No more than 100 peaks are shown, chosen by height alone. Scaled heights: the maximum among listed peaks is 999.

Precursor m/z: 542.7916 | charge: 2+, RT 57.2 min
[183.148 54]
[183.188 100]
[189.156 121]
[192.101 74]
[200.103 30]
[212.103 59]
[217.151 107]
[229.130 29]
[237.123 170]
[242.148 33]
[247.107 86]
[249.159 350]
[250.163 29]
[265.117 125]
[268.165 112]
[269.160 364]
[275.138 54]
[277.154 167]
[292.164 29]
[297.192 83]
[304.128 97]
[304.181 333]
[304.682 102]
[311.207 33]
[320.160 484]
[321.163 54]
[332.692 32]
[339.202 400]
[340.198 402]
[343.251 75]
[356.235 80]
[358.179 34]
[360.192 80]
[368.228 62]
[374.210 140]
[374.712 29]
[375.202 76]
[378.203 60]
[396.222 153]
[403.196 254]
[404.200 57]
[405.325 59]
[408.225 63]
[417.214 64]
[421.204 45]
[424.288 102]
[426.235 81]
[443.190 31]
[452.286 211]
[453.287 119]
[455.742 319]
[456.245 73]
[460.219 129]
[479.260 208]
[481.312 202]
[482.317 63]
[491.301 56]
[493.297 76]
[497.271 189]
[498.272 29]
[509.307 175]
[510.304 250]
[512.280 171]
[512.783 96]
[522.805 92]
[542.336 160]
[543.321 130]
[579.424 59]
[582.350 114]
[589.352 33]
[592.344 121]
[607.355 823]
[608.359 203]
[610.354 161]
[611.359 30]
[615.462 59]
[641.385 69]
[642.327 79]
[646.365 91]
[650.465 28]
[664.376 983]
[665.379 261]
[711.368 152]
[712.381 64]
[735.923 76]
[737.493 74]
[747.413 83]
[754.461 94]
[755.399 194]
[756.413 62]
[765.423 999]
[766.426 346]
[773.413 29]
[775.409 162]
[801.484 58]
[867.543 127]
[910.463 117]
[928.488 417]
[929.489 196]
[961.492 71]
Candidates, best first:
1. (carb)-LYTGPGLAIH	0.99
Chemical formula: C50H77N13O14 | Error: -2.4 ppm | Share of listed intensity explained: 59% | Cleavages seen: 7 of 9 | Source protein: BUB3-interacting and GLEBS motif-containing protein ZNF207 (ZNF207, O43670)
Fragment ions: 212.103: GPG internal | 237.123: YT-CO internal | 242.148: GLA internal | 247.107: YT-H2O internal | 265.117: YT internal | 268.165: PGL internal | 269.160: y2+ | 292.164: a2+ | 304.181: y6++ | 304.682: y6++ isotope | 320.160: b2+ | 321.163: b2+ isotope | 332.692: y7++ | 339.202: PGLA internal | 340.198: y3+ | 374.210: y8-H2O++ | 374.712: y8-H2O++ isotope | 403.196: b3-H2O+ | 404.200: b3-H2O+ isotope | 421.204: b3+ | 452.286: PGLAI internal | 453.287: PGLAI internal isotope | 455.742: y9-H2O++ | 456.245: y9-H2O++ isotope | 460.219: b4-H2O+ | 510.304: y5+ | 607.355: y6+ | 608.359: y6+ isotope | 664.376: y7+ | 665.379: y7+ isotope | 747.413: y8-H2O+ | 765.423: y8+ | 766.426: y8+ isotope | 928.488: y9+ | 929.489: y9+ isotope

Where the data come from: The specimen is from Homo sapiens. Fragmented using HCD.